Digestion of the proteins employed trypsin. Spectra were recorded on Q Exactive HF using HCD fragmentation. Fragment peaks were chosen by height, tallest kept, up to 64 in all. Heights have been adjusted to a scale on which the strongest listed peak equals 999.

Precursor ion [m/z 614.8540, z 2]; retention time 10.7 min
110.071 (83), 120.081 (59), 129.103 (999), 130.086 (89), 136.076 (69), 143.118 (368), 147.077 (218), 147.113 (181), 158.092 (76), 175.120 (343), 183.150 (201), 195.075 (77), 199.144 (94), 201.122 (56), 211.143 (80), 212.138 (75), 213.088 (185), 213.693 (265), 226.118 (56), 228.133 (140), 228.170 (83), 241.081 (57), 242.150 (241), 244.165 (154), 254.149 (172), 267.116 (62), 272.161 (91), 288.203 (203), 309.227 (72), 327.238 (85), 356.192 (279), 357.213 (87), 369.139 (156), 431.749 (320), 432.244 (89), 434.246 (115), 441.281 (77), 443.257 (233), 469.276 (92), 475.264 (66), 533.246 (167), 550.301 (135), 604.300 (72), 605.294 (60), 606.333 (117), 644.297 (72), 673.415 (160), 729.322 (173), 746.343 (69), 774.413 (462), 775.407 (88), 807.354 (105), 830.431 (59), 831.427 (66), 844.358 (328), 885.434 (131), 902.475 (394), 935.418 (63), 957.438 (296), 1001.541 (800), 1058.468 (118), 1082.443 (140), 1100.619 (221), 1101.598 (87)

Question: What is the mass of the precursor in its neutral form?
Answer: Subtract 1.00728 from the m/z and multiply the result by 2: 1227.693 Da.

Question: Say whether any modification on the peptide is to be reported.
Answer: The answer is no.

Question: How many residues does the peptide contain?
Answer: Residue count: 11.

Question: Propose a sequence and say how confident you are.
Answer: KVVQGLEQTAR
Match confidence: secure, 99%
Competing matches: none

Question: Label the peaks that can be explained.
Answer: 158.092 = y1-NH3, 175.120 = y1, 211.143 = b2-NH3, 228.170 = b2, 309.227 = b3-H2O, 327.238 = b3, 475.264 = y4, 604.300 = y5, 606.333 = prec-NH3^2, 774.413 = y7, 885.434 = y8-NH3, 902.475 = y8, 1001.541 = y9, 1100.619 = y10

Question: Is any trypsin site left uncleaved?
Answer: 1 missed: after K1.